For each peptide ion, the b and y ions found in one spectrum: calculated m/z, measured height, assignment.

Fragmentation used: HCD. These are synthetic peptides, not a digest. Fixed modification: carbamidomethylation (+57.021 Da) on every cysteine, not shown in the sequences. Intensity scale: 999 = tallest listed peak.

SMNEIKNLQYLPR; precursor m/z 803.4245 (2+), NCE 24
175.119	32	y1
219.080	29	b2
272.172	541	y2
333.123	55	b3
385.256	193	y3
462.165	666	b4
516.303	38	y8++
548.319	147	y4
572.846	234	y9++
575.249	330	b5
637.367	114	y10++
676.378	286	y5
694.388	570	y11++
759.909	44	y12++
789.462	244	y6
817.387	64	b7
903.505	944	y7
930.471	158	b8
1031.600	999	y8
1058.530	55	b9
1144.684	262	y9
1221.593	66	b10
1273.726	107	y10
1334.677	203	b11

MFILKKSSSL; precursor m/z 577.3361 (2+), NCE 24
132.102	40	y1
219.134	84	y2
279.116	999	b2
306.166	23	y3
381.740	30	y7++
392.200	501	b3
393.198	75	y4
438.282	755	y8++
468.273	49	b8++
505.284	102	b4
511.816	436	y9++
521.293	381	y5
633.379	28	b5
649.388	576	y6
761.474	58	b6
762.472	919	y7
848.506	36	b7
875.556	822	y8
935.538	55	b8
1022.624	176	y9

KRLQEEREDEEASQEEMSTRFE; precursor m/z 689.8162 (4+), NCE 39
148.060	999	y1
226.119	218	y3++
285.203	68	b2
295.129	93	y2
451.230	108	y3
505.246	73	b12+++
552.278	258	y4
592.805	640	b9++
639.310	769	y5
655.389	80	b5
657.326	377	b10++
721.847	651	b11++
757.366	406	b12++
770.350	543	y6
800.882	223	b13++
864.911	182	b14++
899.393	261	y7
929.432	215	b15++
1028.435	143	y8

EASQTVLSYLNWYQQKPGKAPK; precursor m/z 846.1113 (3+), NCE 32
147.113	233	y1
201.087	259	b2
244.166	795	y2
288.119	49	b3
315.203	353	y3
416.178	84	b4
517.225	132	b5
572.827	59	y10++
597.372	999	y6
616.294	60	b6
665.867	68	y11++
722.888	408	y12++
725.467	307	y7
779.430	299	y13++
853.525	135	y8
860.962	366	y14++
904.478	859	y15++
961.020	898	y16++
981.584	213	y9
1010.554	573	y17++
1061.078	403	y18++
1144.647	323	y10
1168.624	126	y20++
1330.727	140	y11
1444.770	151	y12